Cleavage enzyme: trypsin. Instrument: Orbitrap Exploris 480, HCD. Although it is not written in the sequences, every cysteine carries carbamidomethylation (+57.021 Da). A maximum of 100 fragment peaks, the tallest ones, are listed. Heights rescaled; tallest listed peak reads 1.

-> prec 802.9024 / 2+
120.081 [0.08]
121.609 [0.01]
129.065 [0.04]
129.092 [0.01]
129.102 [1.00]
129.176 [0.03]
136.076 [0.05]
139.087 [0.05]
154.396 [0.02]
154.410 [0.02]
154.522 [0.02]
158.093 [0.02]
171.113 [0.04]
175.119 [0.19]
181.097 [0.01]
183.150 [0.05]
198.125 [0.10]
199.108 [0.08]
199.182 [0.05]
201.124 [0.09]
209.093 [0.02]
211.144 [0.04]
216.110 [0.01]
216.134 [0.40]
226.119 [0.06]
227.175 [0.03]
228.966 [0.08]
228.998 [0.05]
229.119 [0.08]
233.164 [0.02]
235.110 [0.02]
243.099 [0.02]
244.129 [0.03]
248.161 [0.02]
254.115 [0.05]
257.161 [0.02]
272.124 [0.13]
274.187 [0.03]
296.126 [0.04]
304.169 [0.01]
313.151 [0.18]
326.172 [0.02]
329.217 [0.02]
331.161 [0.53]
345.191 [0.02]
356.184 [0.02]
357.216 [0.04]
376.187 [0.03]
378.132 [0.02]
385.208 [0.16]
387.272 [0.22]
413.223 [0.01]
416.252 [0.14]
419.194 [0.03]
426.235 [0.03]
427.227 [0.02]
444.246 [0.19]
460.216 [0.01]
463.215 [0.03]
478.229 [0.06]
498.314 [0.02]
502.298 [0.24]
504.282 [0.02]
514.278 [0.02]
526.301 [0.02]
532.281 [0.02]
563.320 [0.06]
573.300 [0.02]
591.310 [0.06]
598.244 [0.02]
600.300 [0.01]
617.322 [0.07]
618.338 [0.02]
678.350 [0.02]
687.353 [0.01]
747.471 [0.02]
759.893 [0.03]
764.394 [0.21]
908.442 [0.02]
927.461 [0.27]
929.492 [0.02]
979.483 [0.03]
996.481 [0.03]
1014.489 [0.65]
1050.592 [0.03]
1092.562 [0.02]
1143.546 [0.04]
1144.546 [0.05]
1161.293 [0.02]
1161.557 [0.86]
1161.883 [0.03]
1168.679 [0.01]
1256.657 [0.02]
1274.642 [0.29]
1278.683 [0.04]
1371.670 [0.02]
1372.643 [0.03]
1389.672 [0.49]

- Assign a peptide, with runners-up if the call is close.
  SKDIFSYFDDLVR (99%)

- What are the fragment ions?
  175.119: y1; 274.187: y2; 387.272: y3; 502.298: y4; 617.322: y5; 764.394: y6; 927.461: y7; 1014.489: y8; 1161.557: y9; 1274.642: y10; 1389.672: y11; 216.134: b2; 331.161: b3; 444.246: b4; 591.310: b5; 678.350: b6; 158.093: y1-NH3; 257.161: y2-NH3; 600.300: y5-NH3; 996.481: y8-H2O; 1143.546: y9-H2O; 1371.670: y11-H2O; 1372.643: y11-NH3; 198.125: b2-H2O; 199.108: b2-NH3; 313.151: b3-H2O; 426.235: b4-H2O; 573.300: b5-H2O; 416.252: a4; 563.320: a5; 201.124: DI-CO internal; 229.119: DI internal; 235.110: FS internal; 244.129: KD internal; 357.216: KDI internal; 376.187: DIF internal; 378.132: FDD internal; 463.215: DIFS internal; 504.282: KDIF internal; 120.081: Imm-F; 136.076: Imm-Y; 1144.546: y9-H2O+i

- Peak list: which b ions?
  b2, b3, b4, b5 and b6.